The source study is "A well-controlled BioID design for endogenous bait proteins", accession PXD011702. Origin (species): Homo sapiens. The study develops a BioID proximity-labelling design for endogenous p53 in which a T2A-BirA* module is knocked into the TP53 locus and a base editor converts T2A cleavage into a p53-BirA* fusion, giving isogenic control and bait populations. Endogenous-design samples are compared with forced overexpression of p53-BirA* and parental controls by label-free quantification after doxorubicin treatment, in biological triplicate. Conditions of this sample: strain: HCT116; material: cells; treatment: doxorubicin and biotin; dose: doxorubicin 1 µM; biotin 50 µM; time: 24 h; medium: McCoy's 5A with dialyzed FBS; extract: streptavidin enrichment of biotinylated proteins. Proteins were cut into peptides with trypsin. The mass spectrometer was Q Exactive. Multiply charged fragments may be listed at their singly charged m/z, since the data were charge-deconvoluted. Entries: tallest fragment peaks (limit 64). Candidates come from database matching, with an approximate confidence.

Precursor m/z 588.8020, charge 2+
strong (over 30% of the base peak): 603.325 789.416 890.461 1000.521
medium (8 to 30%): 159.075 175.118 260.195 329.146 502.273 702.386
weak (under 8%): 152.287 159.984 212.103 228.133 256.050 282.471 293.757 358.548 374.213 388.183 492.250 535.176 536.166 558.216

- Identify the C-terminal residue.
  That is arginine (R).

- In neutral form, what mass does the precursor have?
  The calculation (m/z − 1.00728) × 2 returns 1175.589 Da.

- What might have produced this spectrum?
  SAQTSVTQAQR
Assignment confidence: 99%

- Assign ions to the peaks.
  * 159.075 = b2
* 175.118 = y1
* 374.213 = y3
* 388.183 = b4
* 502.273 = y4
* 603.325 = y5
* 702.386 = y6
* 789.416 = y7
* 890.461 = y8
* 1000.521 = y9-H2O